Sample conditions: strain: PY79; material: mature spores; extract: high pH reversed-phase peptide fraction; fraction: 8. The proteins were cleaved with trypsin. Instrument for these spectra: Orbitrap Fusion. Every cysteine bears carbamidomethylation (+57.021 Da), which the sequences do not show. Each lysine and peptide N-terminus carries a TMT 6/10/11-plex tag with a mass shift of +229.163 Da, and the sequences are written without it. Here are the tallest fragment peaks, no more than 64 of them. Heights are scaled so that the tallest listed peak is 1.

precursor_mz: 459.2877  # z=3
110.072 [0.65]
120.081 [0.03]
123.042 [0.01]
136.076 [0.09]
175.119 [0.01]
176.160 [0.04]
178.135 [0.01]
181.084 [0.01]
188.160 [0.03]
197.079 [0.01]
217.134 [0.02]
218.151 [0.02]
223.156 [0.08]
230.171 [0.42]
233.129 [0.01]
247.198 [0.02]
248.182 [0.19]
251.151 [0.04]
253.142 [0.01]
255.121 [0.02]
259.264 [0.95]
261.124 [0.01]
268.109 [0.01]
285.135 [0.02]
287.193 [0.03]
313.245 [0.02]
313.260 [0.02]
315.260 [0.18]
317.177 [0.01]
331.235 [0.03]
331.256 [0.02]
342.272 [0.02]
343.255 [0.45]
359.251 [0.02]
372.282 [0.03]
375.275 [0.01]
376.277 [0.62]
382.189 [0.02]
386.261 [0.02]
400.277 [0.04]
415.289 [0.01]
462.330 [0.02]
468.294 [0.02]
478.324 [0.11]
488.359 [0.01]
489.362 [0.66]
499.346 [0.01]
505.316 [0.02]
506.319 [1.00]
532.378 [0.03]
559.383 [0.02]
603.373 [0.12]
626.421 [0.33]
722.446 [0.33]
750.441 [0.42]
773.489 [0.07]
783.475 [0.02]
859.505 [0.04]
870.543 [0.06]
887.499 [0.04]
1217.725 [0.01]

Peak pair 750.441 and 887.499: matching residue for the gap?
That is a gap of 137.058, so it matches histidine (H) (residue mass 137.059).

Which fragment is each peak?
  110.072 immonium H
  120.081 immonium F
  136.076 immonium Y
  223.156 internal-HI-CO
  230.171 whole tag
  233.129 internal-YP-CO
  251.151 internal-HI
  261.124 internal-YP
  285.135 internal-FH
  315.260 a1
  343.255 b1
  359.251 y1-NH3
  376.277 y1
  382.189 internal-PFH
  478.324 a2
  489.362 y2
  506.319 b2
  603.373 b3
  626.421 y3
  722.446 a4
  750.441 b4
  773.489 y4
  859.505 a5
  870.543 y5
  887.499 b5

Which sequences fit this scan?
IYPFHIK
Reliability: 99%
Could also be: none found

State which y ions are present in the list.
y1, y2, y3, y4 and y5.

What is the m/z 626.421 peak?
Peak m/z 626.421 -> y3: the last 3 residues (HIK), charge 1+.

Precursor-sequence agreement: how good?
We calculate m/z 459.2883, so the error is -1.2 ppm.

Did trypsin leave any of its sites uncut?
Missed cleavages: none.